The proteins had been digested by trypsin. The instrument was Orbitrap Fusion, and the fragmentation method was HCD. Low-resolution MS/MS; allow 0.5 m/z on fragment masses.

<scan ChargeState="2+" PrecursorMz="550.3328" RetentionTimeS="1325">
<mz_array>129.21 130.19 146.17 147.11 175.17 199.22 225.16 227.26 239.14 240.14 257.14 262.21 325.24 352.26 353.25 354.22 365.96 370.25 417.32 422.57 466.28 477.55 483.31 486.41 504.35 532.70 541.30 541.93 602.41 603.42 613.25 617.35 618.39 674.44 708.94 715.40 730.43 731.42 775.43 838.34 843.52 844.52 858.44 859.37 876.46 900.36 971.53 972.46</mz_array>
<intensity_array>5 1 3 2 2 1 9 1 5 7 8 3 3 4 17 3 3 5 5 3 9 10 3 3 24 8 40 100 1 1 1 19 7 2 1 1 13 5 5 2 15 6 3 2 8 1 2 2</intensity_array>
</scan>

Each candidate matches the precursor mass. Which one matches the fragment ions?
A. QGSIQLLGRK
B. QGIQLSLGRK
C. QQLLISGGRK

Choice C, QQLLISGGRK. Matched b and y ion counts: 4 for A, 4 for B and 14 for C.

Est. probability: 99%
Annotation: 129.21 y(1)-H2O, 239.14 b(2)-H2O, 240.14 b(2)-NH3, 257.14 b(2), 352.26 b(3)-H2O, 353.25 b(3)-NH3, 354.22 b(3)-NH3 13C, 365.96 y(7)^2, 370.25 b(3), 417.32 y(4), 466.28 b(4)-NH3, 477.55 y(9)-H2O^2 or b(9)^2, 483.31 b(4), 504.35 y(5), 541.30 prec-H2O^2, 617.35 y(6), 618.39 y(6) 13C, 730.43 y(7), 731.42 y(7) 13C, 843.52 y(8), 844.52 y(8) 13C